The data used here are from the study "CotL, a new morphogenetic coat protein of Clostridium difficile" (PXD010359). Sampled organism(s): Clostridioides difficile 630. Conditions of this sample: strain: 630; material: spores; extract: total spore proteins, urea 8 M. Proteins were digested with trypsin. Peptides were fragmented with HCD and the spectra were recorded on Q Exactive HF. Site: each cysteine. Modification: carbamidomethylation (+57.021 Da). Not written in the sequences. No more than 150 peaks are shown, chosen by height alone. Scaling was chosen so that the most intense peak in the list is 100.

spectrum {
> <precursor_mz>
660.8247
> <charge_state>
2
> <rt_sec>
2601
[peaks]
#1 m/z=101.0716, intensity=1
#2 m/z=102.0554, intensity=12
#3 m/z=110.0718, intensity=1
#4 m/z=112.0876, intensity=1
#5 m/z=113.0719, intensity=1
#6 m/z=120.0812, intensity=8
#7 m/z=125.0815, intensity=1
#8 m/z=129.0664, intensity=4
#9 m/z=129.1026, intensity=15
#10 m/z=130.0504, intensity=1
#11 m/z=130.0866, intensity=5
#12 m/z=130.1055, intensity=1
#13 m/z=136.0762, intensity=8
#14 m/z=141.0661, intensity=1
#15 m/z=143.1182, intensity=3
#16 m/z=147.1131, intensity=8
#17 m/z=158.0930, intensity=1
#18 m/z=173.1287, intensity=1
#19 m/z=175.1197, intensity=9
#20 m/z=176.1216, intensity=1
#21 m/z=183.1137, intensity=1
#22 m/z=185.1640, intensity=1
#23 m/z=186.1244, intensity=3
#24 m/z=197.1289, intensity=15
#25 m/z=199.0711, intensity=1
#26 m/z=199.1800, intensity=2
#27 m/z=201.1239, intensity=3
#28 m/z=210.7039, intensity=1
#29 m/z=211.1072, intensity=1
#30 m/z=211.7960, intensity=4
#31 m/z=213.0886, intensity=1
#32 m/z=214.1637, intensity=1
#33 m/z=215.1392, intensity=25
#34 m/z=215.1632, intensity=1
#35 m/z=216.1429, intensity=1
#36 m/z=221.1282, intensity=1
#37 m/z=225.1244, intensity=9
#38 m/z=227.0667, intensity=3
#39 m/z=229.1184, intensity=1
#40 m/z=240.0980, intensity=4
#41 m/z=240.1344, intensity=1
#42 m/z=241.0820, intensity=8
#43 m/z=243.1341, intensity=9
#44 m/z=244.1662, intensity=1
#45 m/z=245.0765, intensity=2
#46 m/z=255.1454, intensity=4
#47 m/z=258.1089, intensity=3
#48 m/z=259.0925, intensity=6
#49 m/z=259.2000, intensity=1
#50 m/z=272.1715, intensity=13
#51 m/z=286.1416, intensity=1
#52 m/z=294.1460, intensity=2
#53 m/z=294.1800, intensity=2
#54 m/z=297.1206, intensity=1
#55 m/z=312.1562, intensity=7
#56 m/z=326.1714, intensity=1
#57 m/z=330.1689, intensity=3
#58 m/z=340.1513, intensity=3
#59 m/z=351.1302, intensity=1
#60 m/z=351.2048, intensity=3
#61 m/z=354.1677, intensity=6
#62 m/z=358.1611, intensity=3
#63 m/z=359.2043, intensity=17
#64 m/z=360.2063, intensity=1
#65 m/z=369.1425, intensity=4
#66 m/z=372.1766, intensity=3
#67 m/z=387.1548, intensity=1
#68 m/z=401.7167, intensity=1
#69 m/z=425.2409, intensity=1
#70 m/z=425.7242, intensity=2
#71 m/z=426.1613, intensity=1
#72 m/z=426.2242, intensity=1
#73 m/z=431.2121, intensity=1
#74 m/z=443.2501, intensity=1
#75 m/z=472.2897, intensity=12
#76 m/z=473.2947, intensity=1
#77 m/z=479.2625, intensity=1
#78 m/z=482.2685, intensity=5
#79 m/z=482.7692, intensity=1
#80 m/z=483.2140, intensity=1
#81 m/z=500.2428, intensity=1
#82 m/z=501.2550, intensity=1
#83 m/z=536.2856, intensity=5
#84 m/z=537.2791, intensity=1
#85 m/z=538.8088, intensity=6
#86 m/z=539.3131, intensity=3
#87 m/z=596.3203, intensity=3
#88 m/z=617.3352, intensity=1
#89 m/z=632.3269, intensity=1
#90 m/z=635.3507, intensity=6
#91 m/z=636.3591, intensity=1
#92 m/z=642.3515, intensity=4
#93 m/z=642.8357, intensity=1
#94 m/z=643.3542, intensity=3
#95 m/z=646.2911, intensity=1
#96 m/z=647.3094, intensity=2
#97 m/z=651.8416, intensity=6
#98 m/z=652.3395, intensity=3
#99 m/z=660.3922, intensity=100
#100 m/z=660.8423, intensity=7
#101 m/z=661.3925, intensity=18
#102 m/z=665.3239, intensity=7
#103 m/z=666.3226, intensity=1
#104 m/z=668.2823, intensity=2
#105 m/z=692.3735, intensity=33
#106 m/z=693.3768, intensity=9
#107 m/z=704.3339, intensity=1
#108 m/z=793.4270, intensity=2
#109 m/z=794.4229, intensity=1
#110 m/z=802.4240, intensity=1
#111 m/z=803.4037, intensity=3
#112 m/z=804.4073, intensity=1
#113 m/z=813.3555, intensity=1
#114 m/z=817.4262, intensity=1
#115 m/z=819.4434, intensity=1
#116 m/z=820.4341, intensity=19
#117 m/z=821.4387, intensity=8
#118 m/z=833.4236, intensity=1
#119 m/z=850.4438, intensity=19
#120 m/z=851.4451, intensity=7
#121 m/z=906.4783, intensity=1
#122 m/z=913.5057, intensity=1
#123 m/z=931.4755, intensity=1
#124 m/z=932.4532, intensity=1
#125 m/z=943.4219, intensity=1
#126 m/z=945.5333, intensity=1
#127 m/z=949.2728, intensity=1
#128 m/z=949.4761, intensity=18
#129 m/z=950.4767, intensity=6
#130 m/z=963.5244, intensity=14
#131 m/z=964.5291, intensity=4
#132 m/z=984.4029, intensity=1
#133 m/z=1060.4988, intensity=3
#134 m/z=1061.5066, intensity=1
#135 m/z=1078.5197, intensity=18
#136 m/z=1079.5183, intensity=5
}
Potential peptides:
1. ELEEQGYLSPR: 99%
PTMs: none
Molecular formula: C57H89N15O21
Monoisotopic mass: 1319.6357 Da
Error: -0.7 ppm
From protein: Recombinase Tn1549-like, CTn2-Orf34 (CD630_04360, Q188M4)
Measured neutral mass: 1319.635 Da
Order not fixed by the main ion series: E1-L2
Peak assignments: y1 +R at 175.12; y2 +P at 272.17; y3 +S at 359.20; y4 +L at 472.29; y5 +Y at 635.35; y6 +G at 692.37; y7 +Q at 820.43; y8 +E at 949.48; y9 +E at 1078.52; b2 +EL at 243.13; b3 +E at 372.18; y1-17 at 158.09; y2-17 at 255.15; y5-18 at 617.34; y7-18 at 802.42; y7-17 at 803.40; y7-18^2+ at 401.72; y8-17 at 932.45; y9-18 at 1060.50; b2-18 at 225.12; b3-18 at 354.17; b4-18 at 483.21; a1 at 102.06; a2 at 215.14; internal LS-28 at 173.13; internal LS-18 at 183.11; internal LS at 201.12; internal EQ-18 at 240.10; internal EE-18 at 241.08; internal EQ at 258.11; internal EE at 259.09; internal EEQ-18 at 369.14; internal EEQ at 387.15; imm(Q) at 101.07; imm(R-17) at 112.09; imm(Y) at 136.08; y1 isotope at 176.12; a2 isotope at 216.14; y3 isotope at 360.21; y4 isotope at 473.29; y5 isotope at 636.36; y6 isotope at 693.38; y7-17 isotope at 804.41; y7 isotope at 821.44; y8 isotope at 950.48; y9-18 isotope at 1061.51; y9 isotope at 1079.52